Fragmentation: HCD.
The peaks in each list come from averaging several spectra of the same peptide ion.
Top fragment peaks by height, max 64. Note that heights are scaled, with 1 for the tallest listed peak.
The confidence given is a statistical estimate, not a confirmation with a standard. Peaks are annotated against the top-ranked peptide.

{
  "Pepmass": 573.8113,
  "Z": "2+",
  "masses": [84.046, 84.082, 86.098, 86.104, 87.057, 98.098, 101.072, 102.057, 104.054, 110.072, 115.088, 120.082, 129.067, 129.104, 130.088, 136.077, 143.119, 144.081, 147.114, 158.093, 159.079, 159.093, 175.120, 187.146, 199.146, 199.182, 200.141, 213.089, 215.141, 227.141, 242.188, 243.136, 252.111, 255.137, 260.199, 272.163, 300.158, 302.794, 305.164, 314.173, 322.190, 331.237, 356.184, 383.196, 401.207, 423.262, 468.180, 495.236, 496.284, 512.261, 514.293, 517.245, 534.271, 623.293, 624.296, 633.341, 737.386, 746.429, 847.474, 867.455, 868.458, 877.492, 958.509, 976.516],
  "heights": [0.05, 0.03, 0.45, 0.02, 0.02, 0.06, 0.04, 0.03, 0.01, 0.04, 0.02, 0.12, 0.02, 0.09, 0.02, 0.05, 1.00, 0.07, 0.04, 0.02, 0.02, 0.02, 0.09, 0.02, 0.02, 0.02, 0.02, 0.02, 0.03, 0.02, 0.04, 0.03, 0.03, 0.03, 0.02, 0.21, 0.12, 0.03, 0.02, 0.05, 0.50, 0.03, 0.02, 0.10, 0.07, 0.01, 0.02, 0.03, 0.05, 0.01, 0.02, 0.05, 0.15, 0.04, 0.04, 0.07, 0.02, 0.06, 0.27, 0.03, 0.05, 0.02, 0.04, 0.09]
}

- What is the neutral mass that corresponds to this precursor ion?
  Taking the proton mass 1.00728 off the m/z and then multiplying by 2 gives 1145.608 Da.

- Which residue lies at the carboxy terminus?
  R = arginine.

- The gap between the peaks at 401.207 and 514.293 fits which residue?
  The match is leucine or isoleucine (L/I): gap 113.086, residue mass 113.084.

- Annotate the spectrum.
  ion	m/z
immonium E-18	84.046
immonium L/I	86.098
immonium E	102.057
immonium F	120.082
a1	143.119
y1-17	158.093
y1	175.120
TL-28 internal	187.146
PD internal	213.089
TL internal	215.141
a2	272.163
b2	300.158
y2-17	305.164
y2	322.190
b3-18	383.196
b3	401.207
b4-18	496.284
b4	514.293
y4-17	517.245
y4	534.271
y5	633.341
y6	746.429
y7	847.474
y8-18	958.509
y8	976.516

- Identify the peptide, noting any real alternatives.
  #1 (+57.02)-IETLVPDFR: almost certain

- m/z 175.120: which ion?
  What appears at m/z 175.120 is y1, namely the last residue (R), charge 1+.

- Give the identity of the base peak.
  The m/z 143.119 peak is a1, meaning the first residue (I), charge 1+, minus CO.

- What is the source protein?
  Lipoyl synthase (lipA, P60716), residues 165 to 173.

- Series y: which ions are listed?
  y1, y2, y4, y5, y6, y7 and y8.